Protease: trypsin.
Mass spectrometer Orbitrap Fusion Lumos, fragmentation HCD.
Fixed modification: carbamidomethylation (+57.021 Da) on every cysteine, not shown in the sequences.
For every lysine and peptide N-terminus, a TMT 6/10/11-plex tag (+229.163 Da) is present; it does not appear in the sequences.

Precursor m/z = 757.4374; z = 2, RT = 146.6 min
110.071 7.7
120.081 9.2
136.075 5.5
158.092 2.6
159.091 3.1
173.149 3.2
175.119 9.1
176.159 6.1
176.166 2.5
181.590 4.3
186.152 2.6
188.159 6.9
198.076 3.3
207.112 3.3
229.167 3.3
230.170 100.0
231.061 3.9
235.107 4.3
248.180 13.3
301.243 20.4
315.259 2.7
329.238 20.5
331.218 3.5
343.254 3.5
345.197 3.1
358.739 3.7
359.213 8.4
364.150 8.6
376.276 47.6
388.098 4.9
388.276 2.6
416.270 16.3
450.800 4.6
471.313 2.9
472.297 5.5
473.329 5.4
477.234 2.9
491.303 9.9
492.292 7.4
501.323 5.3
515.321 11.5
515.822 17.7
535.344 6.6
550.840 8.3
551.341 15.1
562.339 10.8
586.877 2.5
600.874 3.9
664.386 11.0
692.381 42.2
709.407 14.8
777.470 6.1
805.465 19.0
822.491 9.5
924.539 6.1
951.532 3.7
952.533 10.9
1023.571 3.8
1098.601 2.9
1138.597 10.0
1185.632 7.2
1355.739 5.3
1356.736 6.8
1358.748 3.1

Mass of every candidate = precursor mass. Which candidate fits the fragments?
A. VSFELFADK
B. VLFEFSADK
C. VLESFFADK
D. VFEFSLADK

A
Ion matches (b and y): 15 for A, 8 for B, 10 for C and 8 for D.

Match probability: 99%
Fragment assignments:
- 120.081: immonium F
- 207.112: internal SF-CO
- 230.170: tag ion
- 235.107: internal SF
- 301.243: a1
- 329.238: b1
- 364.150: internal SFE
- 376.276: y1
- 388.276: a2
- 416.270: b2
- 477.234: internal SFEL
- 491.303: y2
- 535.344: a3
- 562.339: y3
- 664.386: a4
- 692.381: b4
- 709.407: y4
- 777.470: a5
- 805.465: b5
- 822.491: y5
- 924.539: a6
- 951.532: y6
- 952.533: b6
- 1023.571: b7
- 1098.601: y7
- 1138.597: b8
- 1185.632: y8